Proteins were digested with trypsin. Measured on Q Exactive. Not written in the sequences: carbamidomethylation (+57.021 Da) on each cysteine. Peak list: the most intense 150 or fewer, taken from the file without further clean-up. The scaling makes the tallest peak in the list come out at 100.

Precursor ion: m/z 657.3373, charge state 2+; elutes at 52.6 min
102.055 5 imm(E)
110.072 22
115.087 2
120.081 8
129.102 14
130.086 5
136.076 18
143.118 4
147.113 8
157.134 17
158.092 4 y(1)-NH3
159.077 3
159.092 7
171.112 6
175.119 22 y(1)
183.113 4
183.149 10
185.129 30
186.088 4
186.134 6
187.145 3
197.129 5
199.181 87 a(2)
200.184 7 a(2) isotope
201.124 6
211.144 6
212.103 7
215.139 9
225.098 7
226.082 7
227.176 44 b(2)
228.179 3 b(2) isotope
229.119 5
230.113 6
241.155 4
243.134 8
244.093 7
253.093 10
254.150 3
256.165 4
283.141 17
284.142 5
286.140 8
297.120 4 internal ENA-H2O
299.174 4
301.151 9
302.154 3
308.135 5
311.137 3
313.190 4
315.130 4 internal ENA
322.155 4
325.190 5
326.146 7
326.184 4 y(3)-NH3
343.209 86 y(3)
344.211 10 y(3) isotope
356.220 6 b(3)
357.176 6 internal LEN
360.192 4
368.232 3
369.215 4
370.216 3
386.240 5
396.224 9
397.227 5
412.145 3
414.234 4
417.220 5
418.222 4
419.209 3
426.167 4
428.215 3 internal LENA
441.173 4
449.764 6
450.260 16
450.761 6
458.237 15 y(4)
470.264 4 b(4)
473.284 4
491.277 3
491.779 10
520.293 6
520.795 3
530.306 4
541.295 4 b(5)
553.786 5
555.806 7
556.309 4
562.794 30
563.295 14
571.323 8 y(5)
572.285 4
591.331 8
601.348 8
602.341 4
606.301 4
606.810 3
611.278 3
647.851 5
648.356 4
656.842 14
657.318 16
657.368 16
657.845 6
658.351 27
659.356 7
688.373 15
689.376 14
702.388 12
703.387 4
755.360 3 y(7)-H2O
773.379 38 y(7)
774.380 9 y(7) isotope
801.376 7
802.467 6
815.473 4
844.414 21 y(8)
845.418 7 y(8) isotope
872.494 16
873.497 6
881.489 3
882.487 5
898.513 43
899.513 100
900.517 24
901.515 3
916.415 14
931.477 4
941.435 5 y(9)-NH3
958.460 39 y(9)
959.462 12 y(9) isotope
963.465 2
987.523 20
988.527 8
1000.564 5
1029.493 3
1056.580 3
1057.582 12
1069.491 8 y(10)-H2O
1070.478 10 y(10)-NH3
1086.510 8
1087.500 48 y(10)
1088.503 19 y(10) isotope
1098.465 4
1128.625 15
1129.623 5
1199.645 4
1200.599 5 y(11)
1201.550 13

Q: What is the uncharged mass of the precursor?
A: The value is 1312.660 Da, the product of (m/z − 1.00728) and 2.

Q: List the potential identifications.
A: LLENADSLDPAR [99%]
Probably co-isolated: IAAGTPISAIQNR, 2+, precursor 656.37. Ions: 185.129 [b(2)], 256.165 [b(3)], 313.190 [b(4)], 414.234 [b(5)], 417.220 [y(3)], 530.306 [y(4)], 688.373 [y(6)], 898.513 [y(8)], 1056.580 [y(10)]